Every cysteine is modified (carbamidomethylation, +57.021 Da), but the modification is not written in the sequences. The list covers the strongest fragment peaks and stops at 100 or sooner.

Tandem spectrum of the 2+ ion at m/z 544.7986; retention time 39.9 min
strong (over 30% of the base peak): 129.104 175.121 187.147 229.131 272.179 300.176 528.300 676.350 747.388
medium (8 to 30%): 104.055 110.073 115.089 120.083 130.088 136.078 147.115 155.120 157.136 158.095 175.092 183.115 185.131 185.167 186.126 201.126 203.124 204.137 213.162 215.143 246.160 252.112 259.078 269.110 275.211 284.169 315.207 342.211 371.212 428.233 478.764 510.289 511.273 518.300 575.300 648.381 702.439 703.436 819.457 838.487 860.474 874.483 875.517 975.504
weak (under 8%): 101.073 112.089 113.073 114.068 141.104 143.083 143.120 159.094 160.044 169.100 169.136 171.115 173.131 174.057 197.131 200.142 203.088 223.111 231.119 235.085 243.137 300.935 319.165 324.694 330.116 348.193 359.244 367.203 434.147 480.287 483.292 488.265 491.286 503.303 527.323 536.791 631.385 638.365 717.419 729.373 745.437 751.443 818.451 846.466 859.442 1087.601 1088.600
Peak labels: 147.115: y1 +K, 428.233: y4 +SGH, 575.300: y5 +F, 676.350: y6 +T, 747.388: y7 +A, 860.474: y8 +I, 975.504: y9 +D, 342.211: b3 +IDI, 129.104: y1-H2O, 130.088: y1-NH3, 729.373: y7-H2O, 201.126: a2, 110.073: imm(H), 120.083: imm(F)
Assignment: IDIATFSGHK, probability 98%
Modified residues: none
Precursor error: +15.1 ppm
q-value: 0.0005

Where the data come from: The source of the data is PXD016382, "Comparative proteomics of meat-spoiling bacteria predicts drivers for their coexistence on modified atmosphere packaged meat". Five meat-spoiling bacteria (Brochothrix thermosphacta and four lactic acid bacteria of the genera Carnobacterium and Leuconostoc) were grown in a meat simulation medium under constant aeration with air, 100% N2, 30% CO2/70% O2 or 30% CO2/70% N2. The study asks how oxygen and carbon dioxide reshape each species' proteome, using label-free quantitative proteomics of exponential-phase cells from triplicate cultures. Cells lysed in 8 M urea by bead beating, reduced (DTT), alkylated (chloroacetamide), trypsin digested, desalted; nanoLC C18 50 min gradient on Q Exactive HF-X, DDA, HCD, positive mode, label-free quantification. Conditions of this sample: material: bacterial cells; medium: meat simulation medium; time: exponential growth phase. The protein sample was treated with trypsin for digestion. Fragment spectra were generated by HCD and measured on Q Exactive HF-X.